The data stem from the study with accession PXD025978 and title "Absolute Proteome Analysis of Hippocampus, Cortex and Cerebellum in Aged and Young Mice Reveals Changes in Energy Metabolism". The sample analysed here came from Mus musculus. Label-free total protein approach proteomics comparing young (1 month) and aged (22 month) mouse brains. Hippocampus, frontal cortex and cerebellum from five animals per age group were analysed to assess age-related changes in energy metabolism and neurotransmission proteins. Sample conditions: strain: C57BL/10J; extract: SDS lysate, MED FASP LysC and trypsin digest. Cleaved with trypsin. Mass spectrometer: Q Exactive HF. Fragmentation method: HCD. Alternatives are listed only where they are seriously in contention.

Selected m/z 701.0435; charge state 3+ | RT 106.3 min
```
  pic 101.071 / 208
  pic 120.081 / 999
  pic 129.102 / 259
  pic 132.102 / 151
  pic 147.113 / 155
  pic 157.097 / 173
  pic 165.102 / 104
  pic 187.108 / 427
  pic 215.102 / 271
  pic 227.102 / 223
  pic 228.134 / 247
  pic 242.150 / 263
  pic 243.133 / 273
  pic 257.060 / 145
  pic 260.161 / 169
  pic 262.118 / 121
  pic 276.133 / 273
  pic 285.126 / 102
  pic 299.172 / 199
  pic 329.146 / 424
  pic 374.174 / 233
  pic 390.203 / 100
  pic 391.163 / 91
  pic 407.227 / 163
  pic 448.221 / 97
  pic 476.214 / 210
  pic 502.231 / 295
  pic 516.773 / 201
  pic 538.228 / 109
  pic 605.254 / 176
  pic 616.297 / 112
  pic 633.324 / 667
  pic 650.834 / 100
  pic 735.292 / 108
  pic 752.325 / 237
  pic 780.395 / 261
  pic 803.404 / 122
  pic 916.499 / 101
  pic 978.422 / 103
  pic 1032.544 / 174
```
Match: [Carbamyl]-IAALQAFADQLIAVDHYAK - 40%
Annotated peaks:
```
  pic 101.071 / 208 Imm-Q
  pic 120.081 / 999 Imm-F
  pic 129.102 / 259 a1
  pic 132.102 / 151 unassigned
  pic 147.113 / 155 y1
  pic 157.097 / 173 b1
  pic 165.102 / 104 unassigned
  pic 187.108 / 427 unassigned
  pic 215.102 / 271 unassigned
  pic 227.102 / 223 unassigned
  pic 228.134 / 247 b2
  pic 242.150 / 263 unassigned
  pic 243.133 / 273 unassigned
  pic 257.060 / 145 unassigned
  pic 260.161 / 169 unassigned
  pic 262.118 / 121 unassigned
  pic 276.133 / 273 unassigned
  pic 285.126 / 102 unassigned
  pic 299.172 / 199 b3
  pic 329.146 / 424 unassigned
  pic 374.174 / 233 unassigned
  pic 390.203 / 100 unassigned
  pic 391.163 / 91 unassigned
  pic 407.227 / 163 unassigned
  pic 448.221 / 97 unassigned
  pic 476.214 / 210 unassigned
  pic 502.231 / 295 unassigned
  pic 516.773 / 201 unassigned
  pic 538.228 / 109 unassigned
  pic 605.254 / 176 unassigned
  pic 616.297 / 112 unassigned
  pic 633.324 / 667 unassigned
  pic 650.834 / 100 unassigned
  pic 735.292 / 108 unassigned
  pic 752.325 / 237 unassigned
  pic 780.395 / 261 unassigned
  pic 803.404 / 122 y7
  pic 916.499 / 101 unassigned
  pic 978.422 / 103 unassigned
  pic 1032.544 / 174 unassigned
```